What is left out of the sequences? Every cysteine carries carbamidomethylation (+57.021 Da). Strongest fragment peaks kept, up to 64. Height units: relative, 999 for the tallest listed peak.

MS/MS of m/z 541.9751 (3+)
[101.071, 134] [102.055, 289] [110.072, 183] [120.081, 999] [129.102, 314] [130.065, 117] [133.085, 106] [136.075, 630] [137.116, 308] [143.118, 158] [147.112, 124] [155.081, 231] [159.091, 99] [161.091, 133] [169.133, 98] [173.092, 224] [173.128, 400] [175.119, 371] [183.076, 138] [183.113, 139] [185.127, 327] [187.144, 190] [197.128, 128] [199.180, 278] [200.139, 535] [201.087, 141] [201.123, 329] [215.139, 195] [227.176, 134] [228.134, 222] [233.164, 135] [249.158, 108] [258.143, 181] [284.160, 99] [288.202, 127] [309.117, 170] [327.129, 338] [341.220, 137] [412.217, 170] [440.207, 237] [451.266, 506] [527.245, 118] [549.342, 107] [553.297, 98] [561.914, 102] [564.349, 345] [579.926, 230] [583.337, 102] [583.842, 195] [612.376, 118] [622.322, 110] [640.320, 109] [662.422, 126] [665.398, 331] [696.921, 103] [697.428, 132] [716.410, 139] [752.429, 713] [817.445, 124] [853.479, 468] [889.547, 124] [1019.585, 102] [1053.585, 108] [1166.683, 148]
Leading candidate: EASGLLSLTSTLYLR 0.90
PTMs: none; Source protein: Basal cell adhesion molecule (BCAM, P50895); Residues: 211-225
Ions assigned:
m/z 102.06: a1
m/z 136.08: imm(Y)
m/z 173.09: a2
m/z 175.12: y1
m/z 183.08: b2-H2O
m/z 201.09: b2
m/z 258.14: internal-SGL
m/z 288.20: y2
m/z 327.13: b4-H2O
m/z 451.27: y3
m/z 553.30: b6-H2O
m/z 564.35: y4
m/z 583.84: y10(2+)
m/z 665.40: y5
m/z 752.43: y6
m/z 853.48: y7
m/z 1053.59: y9
m/z 1166.68: y10

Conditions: Sample source (organism): Homo sapiens. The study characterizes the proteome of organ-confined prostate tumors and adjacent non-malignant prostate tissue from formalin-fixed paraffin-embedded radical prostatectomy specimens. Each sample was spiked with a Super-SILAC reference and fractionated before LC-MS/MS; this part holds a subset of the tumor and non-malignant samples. Experimental condition: material: prostate tissue (FFPE radical prostatectomy); extract: whole cell protein extract, SAX fractionated; method: Super-SILAC spike-in reference, Q Exactive. Digestion protease: trypsin. Fragmentation mode: HCD.